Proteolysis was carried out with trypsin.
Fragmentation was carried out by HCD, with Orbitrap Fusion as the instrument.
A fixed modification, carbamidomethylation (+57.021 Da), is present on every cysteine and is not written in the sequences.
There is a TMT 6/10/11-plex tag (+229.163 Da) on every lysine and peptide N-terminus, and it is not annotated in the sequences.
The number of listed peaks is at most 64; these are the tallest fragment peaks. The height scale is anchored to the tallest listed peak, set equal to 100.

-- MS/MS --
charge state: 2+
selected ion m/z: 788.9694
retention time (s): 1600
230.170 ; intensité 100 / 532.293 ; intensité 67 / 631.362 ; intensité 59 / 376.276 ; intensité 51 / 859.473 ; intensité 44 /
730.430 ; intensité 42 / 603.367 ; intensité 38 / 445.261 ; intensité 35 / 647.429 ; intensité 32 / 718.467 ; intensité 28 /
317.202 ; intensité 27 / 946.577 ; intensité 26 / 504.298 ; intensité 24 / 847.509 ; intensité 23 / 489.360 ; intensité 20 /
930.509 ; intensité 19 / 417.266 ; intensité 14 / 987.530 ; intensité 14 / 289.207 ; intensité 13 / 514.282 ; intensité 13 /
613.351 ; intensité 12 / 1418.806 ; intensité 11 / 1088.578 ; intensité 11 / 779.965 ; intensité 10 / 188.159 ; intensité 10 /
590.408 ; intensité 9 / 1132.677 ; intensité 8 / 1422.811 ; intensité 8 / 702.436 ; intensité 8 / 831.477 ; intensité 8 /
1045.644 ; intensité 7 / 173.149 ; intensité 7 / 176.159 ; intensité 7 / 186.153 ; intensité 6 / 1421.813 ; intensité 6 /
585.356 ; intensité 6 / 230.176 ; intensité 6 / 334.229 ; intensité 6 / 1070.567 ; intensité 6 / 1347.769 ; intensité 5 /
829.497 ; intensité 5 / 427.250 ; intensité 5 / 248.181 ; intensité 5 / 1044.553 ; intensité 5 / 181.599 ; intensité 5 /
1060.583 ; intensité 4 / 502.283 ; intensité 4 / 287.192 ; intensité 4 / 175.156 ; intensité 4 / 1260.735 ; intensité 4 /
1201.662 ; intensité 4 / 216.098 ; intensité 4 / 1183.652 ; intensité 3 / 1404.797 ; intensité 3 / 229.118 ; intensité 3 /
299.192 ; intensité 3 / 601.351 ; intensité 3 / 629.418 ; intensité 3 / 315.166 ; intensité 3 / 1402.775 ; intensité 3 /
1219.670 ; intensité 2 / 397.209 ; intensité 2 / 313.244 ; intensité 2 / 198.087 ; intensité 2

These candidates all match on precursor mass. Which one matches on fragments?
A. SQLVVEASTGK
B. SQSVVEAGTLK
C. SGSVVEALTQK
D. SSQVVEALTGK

Chosen: B (SQSVVEAGTLK). Matched b and y ion counts: 6 for A, 20 for B, 6 for C and 14 for D.

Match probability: 0.99
Fragment ions: 376.276 -> y1 +K | 489.360 -> y2 +L | 590.408 -> y3 +T | 647.429 -> y4 +G | 718.467 -> y5 +A | 847.509 -> y6 +E | 946.577 -> y7 +V | 1045.644 -> y8 +V | 1132.677 -> y9 +S | 1260.735 -> y10 +Q | 317.202 -> b1 +S | 445.261 -> b2 +Q | 532.293 -> b3 +S | 631.362 -> b4 +V | 730.430 -> b5 +V | 859.473 -> b6 +E | 930.509 -> b7 +A | 987.530 -> b8 +G | 1088.578 -> b9 +T | 1201.662 -> b10 +L | 629.418 -> y4-H2O | 829.497 -> y6-H2O | 427.250 -> b2-H2O | 514.282 -> b3-H2O | 613.351 -> b4-H2O | 1070.567 -> b9-H2O | 1183.652 -> b10-H2O | 289.207 -> a1 | 417.266 -> a2 | 504.298 -> a3 | 603.367 -> a4 | 702.436 -> a5 | 831.477 -> a6 | 1060.583 -> a9 | 779.965 -> p-H2O++ | 198.087 -> int. QS-H2O | 216.098 -> int. QS | 229.118 -> int. VE | 315.166 -> int. QSV | 230.170 -> whole tag